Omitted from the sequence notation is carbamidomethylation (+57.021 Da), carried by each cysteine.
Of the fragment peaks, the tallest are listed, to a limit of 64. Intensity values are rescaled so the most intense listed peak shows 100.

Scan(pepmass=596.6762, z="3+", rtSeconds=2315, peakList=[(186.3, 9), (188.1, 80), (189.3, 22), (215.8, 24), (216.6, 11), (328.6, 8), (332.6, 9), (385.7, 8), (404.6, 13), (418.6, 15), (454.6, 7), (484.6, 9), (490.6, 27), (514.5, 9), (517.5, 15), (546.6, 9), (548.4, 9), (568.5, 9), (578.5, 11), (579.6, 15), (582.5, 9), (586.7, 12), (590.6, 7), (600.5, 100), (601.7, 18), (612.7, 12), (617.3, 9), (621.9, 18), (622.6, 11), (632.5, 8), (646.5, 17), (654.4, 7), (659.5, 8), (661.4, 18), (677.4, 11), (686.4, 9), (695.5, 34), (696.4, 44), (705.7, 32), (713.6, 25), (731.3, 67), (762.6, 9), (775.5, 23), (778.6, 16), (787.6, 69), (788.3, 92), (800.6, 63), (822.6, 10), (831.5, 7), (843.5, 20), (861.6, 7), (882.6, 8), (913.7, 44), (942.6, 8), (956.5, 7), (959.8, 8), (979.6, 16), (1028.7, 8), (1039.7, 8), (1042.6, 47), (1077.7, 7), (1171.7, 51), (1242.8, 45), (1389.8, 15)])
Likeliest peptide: TILAFAEELSIPVKEK
Assignment confidence: 99%
Modified residues: none
Molecular formula: C83H138N18O25
Explained intensity: 46%
Bond coverage: 10 of 15
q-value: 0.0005
Observed mass: 1787.007 Da
Residues the ladder does not order: T1-I2, P12-K16
Fragment annotation:
586.7: y10 2+
600.5: y5
601.7: y5 iso1
617.3: b6
621.9: y11 2+
695.5: y12 2+
713.6: y6
731.3: y13 2+
778.6: y14-H2O 2+
787.6: y14 2+
800.6: y7
913.7: y8
1042.6: y9
1171.7: y10
1242.8: y11
1389.8: y12

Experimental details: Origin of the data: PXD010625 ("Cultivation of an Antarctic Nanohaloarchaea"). Protease for the digest: trypsin. Measured on Orbitrap Fusion Lumos. MS2 resolution: low (0.5 m/z tolerance).